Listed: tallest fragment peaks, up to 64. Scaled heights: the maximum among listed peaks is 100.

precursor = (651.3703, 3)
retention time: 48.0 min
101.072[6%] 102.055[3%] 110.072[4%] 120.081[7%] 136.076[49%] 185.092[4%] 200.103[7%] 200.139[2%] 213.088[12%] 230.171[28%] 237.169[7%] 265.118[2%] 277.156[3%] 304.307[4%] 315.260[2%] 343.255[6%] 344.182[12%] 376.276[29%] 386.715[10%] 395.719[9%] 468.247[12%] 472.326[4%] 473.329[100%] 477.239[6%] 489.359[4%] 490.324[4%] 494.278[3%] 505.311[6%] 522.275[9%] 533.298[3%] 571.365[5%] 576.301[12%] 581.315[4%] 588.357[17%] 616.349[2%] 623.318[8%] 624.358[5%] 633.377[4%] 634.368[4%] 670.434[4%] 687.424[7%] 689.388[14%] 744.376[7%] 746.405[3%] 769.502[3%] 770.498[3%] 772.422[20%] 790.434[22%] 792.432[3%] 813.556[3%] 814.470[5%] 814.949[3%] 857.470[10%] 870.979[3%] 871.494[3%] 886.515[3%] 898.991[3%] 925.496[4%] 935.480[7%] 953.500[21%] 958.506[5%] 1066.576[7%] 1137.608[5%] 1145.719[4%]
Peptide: (tmt)-SC(cam)VITYLAQVDPK(tmt)
Reliability: confident, 99%
Molecular formula: C82[13C]8H148N18[15N]2O25S
Monoisotopic mass: 1951.0854 Da
Precursor error: +1.9 ppm
Bonds covered: 11 of 12
From protein: StAR-related lipid transfer domain containing 10 (Stard10, Q5BJN1)
Position in protein: 255-267
Measured neutral mass: 1951.089 Da
Peaks accounted for:
* 376.276 = y1+
* 473.329 = y2+
* 237.169 = y2++
* 588.357 = y3+
* 687.424 = y4+
* 886.515 = y6+
* 477.239 = b2+
* 576.301 = b3+
* 689.388 = b4+
* 790.434 = b5+
* 953.500 = b6+
* 1066.576 = b7+
* 1137.608 = b8+
* 772.422 = b5-H2O+
* 935.480 = b6-H2O+
* 925.496 = a6+
* 185.092 = internal DP-CO
* 200.103 = internal AQ
* 213.088 = internal DP
* 265.118 = internal TY
* 277.156 = internal YL
* 101.072 = imm Q
* 136.076 = imm Y
* 230.171 = cleaved tag

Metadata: Species sampled: Rattus norvegicus. Experimental condition: material: adenohypophysis; multiplexed conditions: negative control and GnRH (gonadorelin) treated. Cleaved with trypsin. These are HCD spectra acquired on Q Exactive HF.